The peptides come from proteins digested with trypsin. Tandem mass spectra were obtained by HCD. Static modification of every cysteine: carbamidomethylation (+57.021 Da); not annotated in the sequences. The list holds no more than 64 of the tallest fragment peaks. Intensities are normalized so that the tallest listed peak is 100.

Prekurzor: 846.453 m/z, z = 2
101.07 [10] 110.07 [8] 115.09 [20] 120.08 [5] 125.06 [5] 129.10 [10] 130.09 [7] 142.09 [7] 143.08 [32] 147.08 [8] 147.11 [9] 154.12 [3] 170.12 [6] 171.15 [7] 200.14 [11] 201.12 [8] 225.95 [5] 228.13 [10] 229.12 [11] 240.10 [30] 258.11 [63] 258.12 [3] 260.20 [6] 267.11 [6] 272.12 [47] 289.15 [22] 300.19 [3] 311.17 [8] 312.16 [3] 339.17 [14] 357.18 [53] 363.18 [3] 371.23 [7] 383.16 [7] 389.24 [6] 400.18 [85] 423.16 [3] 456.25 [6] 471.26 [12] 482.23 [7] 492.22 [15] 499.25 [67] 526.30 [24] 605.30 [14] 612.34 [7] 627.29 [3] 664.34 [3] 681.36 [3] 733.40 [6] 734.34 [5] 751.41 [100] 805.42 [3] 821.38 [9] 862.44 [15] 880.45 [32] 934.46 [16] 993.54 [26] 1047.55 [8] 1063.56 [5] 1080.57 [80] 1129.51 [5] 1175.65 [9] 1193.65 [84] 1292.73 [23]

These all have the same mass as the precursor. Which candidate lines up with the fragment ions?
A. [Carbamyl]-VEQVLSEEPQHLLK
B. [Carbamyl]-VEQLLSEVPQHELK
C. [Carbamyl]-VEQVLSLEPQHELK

C fits best. The counts of b and y ions that match are 11 for A, 9 for B and 15 for C.

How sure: 90%
Assigned peaks: 751.41 (y6), 400.18 (b3), 1193.65 (y10), 1080.57 (y9), 499.25 (b4), 258.11 (int(EQ)), 357.18 (int(EQV)), 272.12 (b2), 143.08 (b1), 880.45 (y7), 240.10 (int(EQ-H2O)), 993.54 (y8), 526.30 (y4), 1292.73 (y11), 115.09 (a1), 862.44 (y7-H2O), 492.22 (int(EPQH)), 605.30 (int(PQHEL)), 339.17 (int(EQV-H2O)), 471.26 (a4), 200.14 (int(QV-CO)), 101.07 (imm Q), 129.10 (y1-H2O), 228.13 (int(QV)), 147.11 (y1), 1175.65 (y10-H2O), 201.12 (int(LS)), 110.07 (imm H), 482.23 (b4-NH3), 612.34 (b5), 371.23 (y3-H2O), 383.16 (b3-NH3), 130.09 (y1-NH3), 389.24 (y3), 267.11 (int(HE)), 260.20 (y2), 733.40 (y6-H2O), 363.18 (int(PQH)), 681.36 (b6-H2O), 300.19 (int(VLS))